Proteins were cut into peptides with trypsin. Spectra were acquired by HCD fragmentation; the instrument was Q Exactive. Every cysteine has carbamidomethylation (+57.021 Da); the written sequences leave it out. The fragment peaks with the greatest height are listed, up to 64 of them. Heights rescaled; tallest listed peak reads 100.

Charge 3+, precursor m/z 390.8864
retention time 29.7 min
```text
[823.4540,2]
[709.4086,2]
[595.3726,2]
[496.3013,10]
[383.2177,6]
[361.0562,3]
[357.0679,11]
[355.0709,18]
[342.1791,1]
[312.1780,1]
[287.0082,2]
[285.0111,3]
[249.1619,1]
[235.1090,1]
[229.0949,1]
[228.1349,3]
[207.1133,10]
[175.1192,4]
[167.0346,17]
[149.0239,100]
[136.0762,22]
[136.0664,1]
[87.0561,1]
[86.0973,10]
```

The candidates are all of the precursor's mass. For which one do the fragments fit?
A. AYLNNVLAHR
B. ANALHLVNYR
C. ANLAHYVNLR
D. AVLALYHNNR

A: AYLNNVLAHR.

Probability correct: 99%
Interpreted peaks:
ion	m/z
y1	175.1192
y2	312.1780
y3	383.2177
y4	496.3013
y5	595.3726
y6	709.4086
y7	823.4540
b2	235.1090
a2	207.1133
int. LNN	342.1791
imm L/I	86.0973
imm N	87.0561
imm Y	136.0762